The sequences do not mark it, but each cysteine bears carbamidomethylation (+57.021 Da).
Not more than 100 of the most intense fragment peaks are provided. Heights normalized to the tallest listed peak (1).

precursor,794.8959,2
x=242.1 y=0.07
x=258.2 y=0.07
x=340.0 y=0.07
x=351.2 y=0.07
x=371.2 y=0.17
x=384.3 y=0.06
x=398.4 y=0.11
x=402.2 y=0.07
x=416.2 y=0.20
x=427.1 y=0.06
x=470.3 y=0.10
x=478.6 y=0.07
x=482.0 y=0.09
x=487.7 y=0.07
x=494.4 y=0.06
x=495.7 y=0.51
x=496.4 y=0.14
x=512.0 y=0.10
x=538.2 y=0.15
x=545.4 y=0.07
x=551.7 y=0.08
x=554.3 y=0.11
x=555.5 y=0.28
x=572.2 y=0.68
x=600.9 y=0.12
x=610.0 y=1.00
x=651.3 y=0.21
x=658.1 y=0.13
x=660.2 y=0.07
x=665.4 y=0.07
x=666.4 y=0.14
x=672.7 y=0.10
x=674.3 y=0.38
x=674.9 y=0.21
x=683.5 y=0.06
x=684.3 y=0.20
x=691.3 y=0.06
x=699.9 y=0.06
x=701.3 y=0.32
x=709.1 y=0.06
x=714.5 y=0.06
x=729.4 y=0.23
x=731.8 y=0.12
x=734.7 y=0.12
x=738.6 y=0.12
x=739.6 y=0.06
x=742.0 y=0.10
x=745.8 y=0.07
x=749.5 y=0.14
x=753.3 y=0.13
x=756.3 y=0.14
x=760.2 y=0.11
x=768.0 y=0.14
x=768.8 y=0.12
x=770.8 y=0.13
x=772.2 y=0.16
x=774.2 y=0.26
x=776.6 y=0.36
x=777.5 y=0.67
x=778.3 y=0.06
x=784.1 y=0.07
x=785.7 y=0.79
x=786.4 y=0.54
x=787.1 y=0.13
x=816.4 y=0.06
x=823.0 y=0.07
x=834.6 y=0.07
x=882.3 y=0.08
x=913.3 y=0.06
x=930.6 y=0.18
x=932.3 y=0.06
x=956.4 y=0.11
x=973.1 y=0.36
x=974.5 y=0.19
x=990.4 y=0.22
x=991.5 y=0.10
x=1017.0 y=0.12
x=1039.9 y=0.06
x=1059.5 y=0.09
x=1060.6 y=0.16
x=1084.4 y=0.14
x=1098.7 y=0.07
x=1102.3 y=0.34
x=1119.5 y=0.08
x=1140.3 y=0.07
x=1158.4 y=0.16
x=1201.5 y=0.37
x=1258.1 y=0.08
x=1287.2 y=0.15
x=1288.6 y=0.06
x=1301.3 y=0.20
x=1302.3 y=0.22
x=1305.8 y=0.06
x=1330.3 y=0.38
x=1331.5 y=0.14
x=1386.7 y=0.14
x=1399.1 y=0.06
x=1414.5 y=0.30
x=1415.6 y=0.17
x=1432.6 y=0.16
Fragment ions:
572.2 → y4+
701.3 → y5+ +E
990.4 → y7+ +CE
495.7 → y7++
1119.5 → y8+ +E
610.0 → y9++ +V
674.3 → y10++ +E
738.6 → y11++ +Q
242.1 → b2+ +LQ
371.2 → b3+ +E
470.3 → b4+ +V
651.3 → b10++
1414.5 → b11+ +L
427.1 → y3-NH3+
554.3 → y4-H2O+
684.3 → y5-NH3+
785.7 → prec-H2O++
991.5 → y7+ 13C
1415.6 → b11+ 13C
Call: LQEVECEEQRLR (confident)
Modifications: only the fixed ones; Monoisotopic mass: 1587.7675 Da; Intensity explained: 33%; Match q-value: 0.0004; Precursor neutral mass: 1587.777 Da; Residues the ladder does not order: C6-E7, Q9-R10

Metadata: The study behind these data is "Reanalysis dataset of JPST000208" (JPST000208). The biological source of the sample is Homo sapiens. Sample conditions: material: cultured cells; health: colorectal cancer; mixed cell lines: SW480 (non-metastatic) and SW620 (metastatic). Protein cleavage by trypsin. The peptides were measured on LTQ Orbitrap Velos. Fragments were measured at unit resolution, so match them within 0.5 m/z.